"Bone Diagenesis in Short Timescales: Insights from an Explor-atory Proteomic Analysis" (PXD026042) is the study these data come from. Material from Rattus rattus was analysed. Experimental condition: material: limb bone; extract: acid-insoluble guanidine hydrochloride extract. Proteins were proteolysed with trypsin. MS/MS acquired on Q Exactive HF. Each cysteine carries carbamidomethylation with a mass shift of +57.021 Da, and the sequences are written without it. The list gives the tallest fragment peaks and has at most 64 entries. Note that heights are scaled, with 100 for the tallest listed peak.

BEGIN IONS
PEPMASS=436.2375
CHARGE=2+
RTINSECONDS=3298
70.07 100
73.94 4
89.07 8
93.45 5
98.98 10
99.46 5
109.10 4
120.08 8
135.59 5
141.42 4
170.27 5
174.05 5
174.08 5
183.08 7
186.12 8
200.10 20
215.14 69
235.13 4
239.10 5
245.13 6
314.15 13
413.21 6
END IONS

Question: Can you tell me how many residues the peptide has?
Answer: A total of 8 residues.

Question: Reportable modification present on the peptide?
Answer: No, none to report.

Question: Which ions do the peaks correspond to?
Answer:
y2 +PV	215.14
b2 +AQ	200.10
b3 +N	314.15
b4 +V	413.21
b2-NH3	183.08
int PF	245.13
P immonium	70.07
F immonium	120.08

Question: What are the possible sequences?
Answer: AQNVPFPV (prob. 95%)

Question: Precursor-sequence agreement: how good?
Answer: Theoretical m/z 436.2373; mass error +0.6 ppm.